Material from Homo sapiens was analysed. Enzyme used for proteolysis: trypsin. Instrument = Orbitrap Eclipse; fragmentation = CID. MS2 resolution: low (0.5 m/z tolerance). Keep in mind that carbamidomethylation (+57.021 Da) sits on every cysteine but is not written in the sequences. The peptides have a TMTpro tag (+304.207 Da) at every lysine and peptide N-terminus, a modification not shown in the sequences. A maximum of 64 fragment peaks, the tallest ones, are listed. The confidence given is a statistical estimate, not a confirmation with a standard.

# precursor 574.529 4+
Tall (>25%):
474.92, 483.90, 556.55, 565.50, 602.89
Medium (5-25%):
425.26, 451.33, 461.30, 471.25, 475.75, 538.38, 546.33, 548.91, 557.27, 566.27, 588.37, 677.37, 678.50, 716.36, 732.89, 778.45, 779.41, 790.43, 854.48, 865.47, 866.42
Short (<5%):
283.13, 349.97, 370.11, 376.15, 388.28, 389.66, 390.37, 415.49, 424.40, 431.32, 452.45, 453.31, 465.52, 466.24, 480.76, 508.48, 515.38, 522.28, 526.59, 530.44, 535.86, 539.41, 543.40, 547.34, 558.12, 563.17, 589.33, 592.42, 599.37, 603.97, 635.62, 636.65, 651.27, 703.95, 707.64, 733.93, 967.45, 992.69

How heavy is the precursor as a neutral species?
It comes to 2294.087 Da, via (m/z − 1.00728) × 4.

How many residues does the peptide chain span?
The peptide has 16 residues.

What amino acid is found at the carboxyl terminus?
R, that is, arginine.

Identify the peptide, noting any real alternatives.
  GCETHAMLPYDQYLHR (near certain)

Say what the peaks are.
- y3, 425.26
- y4, 588.37
- y5, 716.36
- y11(2+), 703.95
- y15(2+), 967.45
- b2, 522.28
- y8(2+) or b7(2+), 546.33
- b8(2+) or y9(2+), 602.89
- y4 13C, 589.33

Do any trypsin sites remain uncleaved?
There are none.

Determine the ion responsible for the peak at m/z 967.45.
The peak at m/z 967.45 is assigned to y15(2+), which represents the last 15 residues (CETHAMLPYDQYLHR), charge 2+.